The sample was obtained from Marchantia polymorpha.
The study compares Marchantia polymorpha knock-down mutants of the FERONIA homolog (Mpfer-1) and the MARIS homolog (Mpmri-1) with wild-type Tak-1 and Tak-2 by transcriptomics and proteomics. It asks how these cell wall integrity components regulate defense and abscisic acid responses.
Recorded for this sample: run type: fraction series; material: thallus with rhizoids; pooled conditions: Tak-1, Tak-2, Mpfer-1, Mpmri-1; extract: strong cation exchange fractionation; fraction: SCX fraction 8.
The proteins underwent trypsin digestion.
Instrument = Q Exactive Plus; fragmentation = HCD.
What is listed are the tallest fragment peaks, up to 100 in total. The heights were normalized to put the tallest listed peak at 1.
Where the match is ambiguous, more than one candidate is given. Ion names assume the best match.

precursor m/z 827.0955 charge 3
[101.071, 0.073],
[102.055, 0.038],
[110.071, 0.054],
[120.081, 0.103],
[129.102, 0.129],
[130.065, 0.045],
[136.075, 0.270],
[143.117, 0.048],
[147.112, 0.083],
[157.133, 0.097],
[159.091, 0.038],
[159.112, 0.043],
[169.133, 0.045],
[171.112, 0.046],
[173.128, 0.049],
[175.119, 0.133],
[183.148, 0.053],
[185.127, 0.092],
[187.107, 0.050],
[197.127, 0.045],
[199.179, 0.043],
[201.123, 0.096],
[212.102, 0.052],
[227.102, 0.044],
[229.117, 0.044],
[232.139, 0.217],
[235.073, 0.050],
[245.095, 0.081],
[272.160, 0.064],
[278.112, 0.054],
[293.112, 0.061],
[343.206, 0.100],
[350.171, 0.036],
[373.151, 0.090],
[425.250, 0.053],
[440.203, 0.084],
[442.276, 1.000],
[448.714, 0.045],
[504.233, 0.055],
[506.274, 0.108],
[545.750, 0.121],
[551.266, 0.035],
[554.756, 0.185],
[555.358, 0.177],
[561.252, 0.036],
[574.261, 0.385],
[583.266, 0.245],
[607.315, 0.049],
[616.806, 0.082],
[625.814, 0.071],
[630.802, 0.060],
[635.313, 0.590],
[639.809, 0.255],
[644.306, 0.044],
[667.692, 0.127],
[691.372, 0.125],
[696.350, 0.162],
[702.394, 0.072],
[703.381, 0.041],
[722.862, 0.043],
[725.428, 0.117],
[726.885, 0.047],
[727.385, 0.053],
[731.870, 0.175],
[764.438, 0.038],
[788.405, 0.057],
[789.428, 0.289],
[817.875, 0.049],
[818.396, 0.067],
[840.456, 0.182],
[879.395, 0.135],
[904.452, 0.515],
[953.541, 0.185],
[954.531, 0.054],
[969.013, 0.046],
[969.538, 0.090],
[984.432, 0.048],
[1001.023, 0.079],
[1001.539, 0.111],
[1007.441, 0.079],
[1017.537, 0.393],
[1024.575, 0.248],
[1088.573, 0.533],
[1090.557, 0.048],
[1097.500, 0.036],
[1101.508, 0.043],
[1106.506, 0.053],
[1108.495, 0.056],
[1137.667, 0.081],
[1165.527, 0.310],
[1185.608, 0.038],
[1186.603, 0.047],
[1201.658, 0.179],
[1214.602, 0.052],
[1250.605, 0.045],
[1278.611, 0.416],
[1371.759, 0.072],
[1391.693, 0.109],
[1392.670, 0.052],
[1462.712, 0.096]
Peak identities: 175.119 y1 +R; 232.139 y2 +G; 442.276 y4 +PI; 555.358 y5 +I; 702.394 y6 +M[+15.9949]; 789.428 y7 +S; 904.452 y8 +D; 1017.537 y9 +I; 1088.573 y10 +A; 1201.658 y11 +I; 1371.759 y13 +GL; 343.206 b3 +RSV; 506.274 b4 +Y; 635.313 b5 +E; 879.395 b7 +PM[+15.9949]; 440.203 b7++; 504.233 b8++ +Q; 554.756 b9++ +T; 1165.527 b10 +G; 583.266 b10++; 1278.611 b11 +L; 639.809 b11++; 1391.693 b12 +I; 696.350 b12++; 731.870 b13++ +A; 788.405 b14++ +I; 425.250 y4-NH3; 725.428 y7-CH4SO; 840.456 y8-CH4SO; 953.541 y9-CH4SO; 1024.575 y10-CH4SO; 545.750 b9-H2O++; 574.261 b10-H2O++; 630.802 b11-H2O++; 722.862 b13-H2O++; 607.315 a5; 143.117 GL-CO internal; 157.133 IA-CO internal; 159.112 SV-CO internal; 171.112 GL internal; 185.127 IA internal; 187.107 SV internal; 201.123 ID-CO internal; 227.102 EP internal; 229.117 ID internal; 235.073 SM[+15.9949] internal; 245.095 PM[+15.9949] internal; 272.160 TGL internal; 293.112 YE internal; 350.171 SVY internal; 373.151 PM[+15.9949]Q internal; 644.306 PM[+15.9949]QTGL internal; 101.071 imm Q; 102.055 imm E; 136.075 imm Y
Call: RSVYEPM[+15.9949]QTGLIAIDSM[+15.9949]IPIGR (99%)
PTMs: oxidation on M7 and oxidation on M17 | Molecular formula: C107H179N29O34S2 | Monoisotopic mass: 2478.2611 Da | Precursor error: +1.5 ppm | Intensity explained: 77% | Protein: ATP synthase subunit alpha, chloroplastic (atpA, P06283) | Residues the ladder does not order: R1-V3, P6-M7, P19-I20